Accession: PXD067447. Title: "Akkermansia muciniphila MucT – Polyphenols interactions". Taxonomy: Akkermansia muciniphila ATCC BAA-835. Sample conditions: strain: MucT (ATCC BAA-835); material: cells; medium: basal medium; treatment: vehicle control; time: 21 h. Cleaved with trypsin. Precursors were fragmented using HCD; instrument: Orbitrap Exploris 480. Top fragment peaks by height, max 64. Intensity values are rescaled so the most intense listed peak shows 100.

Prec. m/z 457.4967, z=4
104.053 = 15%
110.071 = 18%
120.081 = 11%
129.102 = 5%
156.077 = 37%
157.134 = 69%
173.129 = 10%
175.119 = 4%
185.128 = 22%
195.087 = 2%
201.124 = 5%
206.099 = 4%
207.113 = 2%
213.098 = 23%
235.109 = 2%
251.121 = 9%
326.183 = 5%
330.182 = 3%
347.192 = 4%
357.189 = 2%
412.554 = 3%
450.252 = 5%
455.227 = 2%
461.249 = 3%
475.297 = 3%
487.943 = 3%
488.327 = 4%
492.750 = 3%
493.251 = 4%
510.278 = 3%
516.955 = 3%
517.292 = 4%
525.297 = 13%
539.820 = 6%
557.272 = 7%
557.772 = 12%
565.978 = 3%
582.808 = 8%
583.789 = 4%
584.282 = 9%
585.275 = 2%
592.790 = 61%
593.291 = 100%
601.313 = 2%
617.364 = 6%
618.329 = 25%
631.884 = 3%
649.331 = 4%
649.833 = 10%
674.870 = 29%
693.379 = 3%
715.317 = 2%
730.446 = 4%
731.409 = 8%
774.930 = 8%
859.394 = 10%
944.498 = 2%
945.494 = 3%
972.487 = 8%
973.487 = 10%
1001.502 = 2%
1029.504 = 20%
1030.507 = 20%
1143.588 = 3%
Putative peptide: MFSLLADKLDNTFRR
Posterior probability: 99%
Modifications: none | Molecular formula: C81H131N23O23S | Precursor error: +3.7 ppm | Explained intensity: 23% | From protein: Signal recognition particle protein (ffh, B2UPS9) | Protein positions: 1-15 | Order not fixed by the main ion series: N11-R14
Annotated peaks: 175.119 [y1]; 693.379 [y5]; 347.192 [y5++]; 461.249 [y7++]; 525.297 [y8++]; 582.808 [y9++]; 618.329 [y10++]; 412.554 [y10+++]; 674.870 [y11++]; 450.252 [y11+++]; 731.409 [y12++]; 487.943 [y12+++]; 774.930 [y13++]; 516.955 [y13+++]; 565.978 [y14+++]; 510.278 [b9++]; 251.121 [a2]; 104.053 [immonium M]; 120.081 [immonium F]; 517.292 [y13+++ iso1]